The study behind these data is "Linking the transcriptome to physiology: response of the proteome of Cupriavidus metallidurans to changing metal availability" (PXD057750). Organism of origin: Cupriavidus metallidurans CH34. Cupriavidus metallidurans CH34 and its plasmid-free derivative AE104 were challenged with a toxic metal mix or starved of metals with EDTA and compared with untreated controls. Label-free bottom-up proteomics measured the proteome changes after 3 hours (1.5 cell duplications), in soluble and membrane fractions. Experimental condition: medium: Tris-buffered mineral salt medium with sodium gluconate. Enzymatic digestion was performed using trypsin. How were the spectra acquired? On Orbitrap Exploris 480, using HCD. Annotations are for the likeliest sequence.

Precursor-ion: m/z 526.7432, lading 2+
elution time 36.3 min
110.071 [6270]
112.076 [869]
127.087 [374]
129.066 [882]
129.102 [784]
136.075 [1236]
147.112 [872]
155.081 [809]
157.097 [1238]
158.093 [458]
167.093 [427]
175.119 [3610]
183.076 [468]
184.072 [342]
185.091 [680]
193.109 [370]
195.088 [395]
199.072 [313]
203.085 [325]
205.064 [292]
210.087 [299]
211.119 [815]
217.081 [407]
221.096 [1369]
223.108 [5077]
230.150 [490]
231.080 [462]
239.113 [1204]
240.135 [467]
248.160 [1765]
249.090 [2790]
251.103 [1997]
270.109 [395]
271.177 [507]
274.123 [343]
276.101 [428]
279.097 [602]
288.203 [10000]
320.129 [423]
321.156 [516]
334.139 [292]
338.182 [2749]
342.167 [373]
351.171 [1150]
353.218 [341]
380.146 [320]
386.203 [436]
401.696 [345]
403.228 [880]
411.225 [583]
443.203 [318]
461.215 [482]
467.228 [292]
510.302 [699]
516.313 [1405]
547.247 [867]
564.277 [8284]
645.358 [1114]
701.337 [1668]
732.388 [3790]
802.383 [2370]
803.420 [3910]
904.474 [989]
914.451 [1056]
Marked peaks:
110.071 H immonium
136.075 Y immonium
158.093 y1-NH3
175.119 y1
211.119 int TH-CO
223.108 a2
239.113 int TH
251.103 b2
321.156 y2-NH3
334.139 b3-H2O
338.182 y2
342.167 y5-H2O++
351.171 y5++
401.696 y6++
467.228 y3
547.247 y4-NH3
564.277 y4
701.337 y5
802.383 y6
Proposed peptide: SYTHPEYR (confidence 99%)
Modified residues: none | Error: -0.4 ppm | Explained intensity: 46% | Cleavages seen: 6 of 7 | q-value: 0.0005 | Species: Cupriavidus metallidurans | Neutral mass: 1051.472 Da